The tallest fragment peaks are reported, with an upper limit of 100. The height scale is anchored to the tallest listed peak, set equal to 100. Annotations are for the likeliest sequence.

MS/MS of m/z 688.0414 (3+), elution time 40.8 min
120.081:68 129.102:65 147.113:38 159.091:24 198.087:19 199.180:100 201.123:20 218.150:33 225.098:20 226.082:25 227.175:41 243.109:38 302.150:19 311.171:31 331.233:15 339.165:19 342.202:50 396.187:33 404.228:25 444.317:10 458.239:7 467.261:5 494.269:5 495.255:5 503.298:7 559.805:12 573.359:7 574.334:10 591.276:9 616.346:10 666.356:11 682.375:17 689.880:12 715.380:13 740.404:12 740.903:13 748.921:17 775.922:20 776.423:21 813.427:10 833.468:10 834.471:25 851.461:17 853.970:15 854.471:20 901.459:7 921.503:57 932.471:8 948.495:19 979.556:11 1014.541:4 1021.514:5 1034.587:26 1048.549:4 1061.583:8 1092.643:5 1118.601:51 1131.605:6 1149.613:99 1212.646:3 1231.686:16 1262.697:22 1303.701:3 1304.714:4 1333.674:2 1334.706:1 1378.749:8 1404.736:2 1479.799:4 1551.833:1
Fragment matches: 120.081 = immonium F; 129.102 = y1-H2O; 147.113 = y1; 159.091 = immonium W; 201.123 = y2-NH3; 218.150 = y2; 225.098 = b2-H2O; 226.082 = b2-NH3; 243.109 = b2; 339.165 = b3-NH3; 396.187 = b4-NH3; 404.228 = y3; 494.269 = b5-H2O; 495.255 = b5-NH3; 503.298 = y4; 559.805 = y10(2+); 574.334 = y5; 616.346 = y11(2+); 666.356 = b7-H2O; 689.880 = y12(2+); 740.404 = y13(2+); 740.903 = y13(2+) 13C; 775.922 = y14(2+); 776.423 = y14(2+) 13C; 813.427 = b8-H2O; 833.468 = y7; 853.970 = y16(2+); 854.471 = y16(2+) 13C; 948.495 = y8; 1061.583 = y9; 1118.601 = y10; 1231.686 = y11; 1378.749 = y12; 1479.799 = y13
Shortlist:
1) QNIGVATFIGLDKMAVWAK: 99%
Mods: none | Elemental formula: C95H152N24O25S | Share of listed intensity explained: 51% | Bonds covered: 15 of 18 | Protein: Structural maintenance of chromosomes protein 4 (SMC4, Q9NTJ3) | Location: 661-679 | Observed mass: 2061.102 Da | Residues the ladder does not order: Q1-N2, G4-V5, K13-M14

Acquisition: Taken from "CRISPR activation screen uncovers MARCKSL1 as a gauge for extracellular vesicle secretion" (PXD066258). Sample species: Homo sapiens. Proteins were digested with trypsin. MS/MS fragmentation: HCD.